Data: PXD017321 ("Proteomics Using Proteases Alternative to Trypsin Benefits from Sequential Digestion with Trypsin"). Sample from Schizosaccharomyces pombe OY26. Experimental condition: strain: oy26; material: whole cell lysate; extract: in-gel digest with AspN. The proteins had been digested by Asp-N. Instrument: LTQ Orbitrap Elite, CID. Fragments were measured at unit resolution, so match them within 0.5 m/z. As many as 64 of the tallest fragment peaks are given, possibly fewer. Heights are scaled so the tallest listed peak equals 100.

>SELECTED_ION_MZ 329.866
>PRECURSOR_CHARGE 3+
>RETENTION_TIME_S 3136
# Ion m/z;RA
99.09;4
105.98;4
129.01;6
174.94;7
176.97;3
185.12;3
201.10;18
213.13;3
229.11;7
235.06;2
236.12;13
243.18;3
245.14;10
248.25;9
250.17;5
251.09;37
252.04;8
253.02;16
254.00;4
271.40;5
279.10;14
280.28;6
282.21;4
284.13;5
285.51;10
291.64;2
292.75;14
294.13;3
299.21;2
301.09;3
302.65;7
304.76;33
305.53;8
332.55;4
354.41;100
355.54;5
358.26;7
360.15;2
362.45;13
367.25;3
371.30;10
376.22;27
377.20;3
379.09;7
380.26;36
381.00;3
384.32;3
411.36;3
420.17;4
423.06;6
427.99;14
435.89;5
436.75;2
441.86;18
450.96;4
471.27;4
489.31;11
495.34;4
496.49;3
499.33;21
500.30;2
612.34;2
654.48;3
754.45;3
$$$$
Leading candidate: DIKAAIKAAS
Est. probability: 99%
Modifications: none | Chemical formula: C43H78N12O14 | Calculated mass: 986.5760 Da | Matched intensity: 32% | Backbone bonds with an ion: 4 of 9 | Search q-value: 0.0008 | Neutral mass: 986.576 Da
Fragment matches: 105.98: y1+, 201.10: a2+, 229.11: b2+, 236.12: y5-H2O++, 245.14: y5++, 250.17: b5++, 358.26: y4-H2O+, 376.22: y4+, 377.20: y4+ 13C, 380.26: y8++, 427.99: y9-H2O++, 441.86: b9++, 489.31: y5+, 499.33: b5+, 500.30: b5+ 13C, 612.34: b6+